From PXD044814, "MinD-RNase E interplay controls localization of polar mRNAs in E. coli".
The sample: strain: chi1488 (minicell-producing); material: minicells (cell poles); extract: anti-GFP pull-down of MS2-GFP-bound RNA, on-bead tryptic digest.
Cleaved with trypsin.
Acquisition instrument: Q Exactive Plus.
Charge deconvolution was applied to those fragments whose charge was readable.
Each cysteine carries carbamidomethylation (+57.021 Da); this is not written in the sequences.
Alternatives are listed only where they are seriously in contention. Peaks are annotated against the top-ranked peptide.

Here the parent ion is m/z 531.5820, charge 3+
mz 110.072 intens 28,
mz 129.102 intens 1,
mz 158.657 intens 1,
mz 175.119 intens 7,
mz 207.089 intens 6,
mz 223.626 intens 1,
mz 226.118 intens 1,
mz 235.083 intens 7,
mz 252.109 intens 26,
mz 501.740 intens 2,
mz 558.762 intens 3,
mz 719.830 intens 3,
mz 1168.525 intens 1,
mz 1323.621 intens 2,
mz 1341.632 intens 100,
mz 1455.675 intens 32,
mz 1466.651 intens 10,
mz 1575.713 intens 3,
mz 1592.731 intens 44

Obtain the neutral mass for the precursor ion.
Neutral mass = 3 × (m/z − 1.00728) = 1591.724 Da.

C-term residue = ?
It is arginine (R).

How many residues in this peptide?
It has 13 residues.

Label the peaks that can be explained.
y1 at 175.119 | y3++ at 223.626 | y8++ at 501.740 | y9++ at 558.762 | y11 at 1341.632 | y12 at 1455.675 | b2 at 252.109 | y11-H2O at 1323.621 | y12-NH3++ at 719.830 | b2-NH3 at 235.083 | prec at 1592.731 | internal-PQ at 226.118 | imm(H) at 110.072

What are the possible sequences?
HNPQNPSWADRDR, probability 0.99

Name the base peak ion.
Ion: y11. m/z: 1341.632. Corresponds to the last 11 residues (PQNPSWADRDR), charge 1+.